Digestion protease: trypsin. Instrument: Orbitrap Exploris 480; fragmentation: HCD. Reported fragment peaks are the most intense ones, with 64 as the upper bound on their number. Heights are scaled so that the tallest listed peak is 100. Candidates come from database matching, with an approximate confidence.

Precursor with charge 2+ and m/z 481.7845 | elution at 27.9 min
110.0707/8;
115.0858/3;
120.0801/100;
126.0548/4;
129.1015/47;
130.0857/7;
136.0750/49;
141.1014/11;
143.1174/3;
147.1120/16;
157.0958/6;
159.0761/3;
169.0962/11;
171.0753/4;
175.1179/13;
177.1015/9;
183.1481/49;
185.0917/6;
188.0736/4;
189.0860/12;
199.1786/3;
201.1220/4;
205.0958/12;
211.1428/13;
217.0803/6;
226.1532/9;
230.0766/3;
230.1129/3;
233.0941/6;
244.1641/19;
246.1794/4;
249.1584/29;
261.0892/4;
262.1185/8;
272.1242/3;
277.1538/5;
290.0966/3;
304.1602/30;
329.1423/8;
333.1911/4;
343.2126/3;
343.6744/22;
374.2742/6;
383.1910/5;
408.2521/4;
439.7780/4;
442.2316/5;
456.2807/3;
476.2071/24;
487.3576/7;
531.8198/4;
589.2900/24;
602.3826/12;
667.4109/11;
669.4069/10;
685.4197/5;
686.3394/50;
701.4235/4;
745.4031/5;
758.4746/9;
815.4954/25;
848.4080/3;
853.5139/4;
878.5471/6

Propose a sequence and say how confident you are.
FGGVDIKVK (confidence 99%)

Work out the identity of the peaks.
120.0801 -> immonium F | 129.1015 -> y1-H2O | 130.0857 -> y1-NH3 | 147.1120 -> y1 | 177.1015 -> a2 | 205.0958 -> b2 | 246.1794 -> y2 | 262.1185 -> b3 | 272.1242 -> int GVD | 329.1423 -> int GGVD | 374.2742 -> y3 | 408.2521 -> y8 2+ | 456.2807 -> int VDIK | 476.2071 -> b5 | 487.3576 -> y4 | 589.2900 -> b6 | 602.3826 -> y5 | 758.4746 -> y7 | 815.4954 -> y8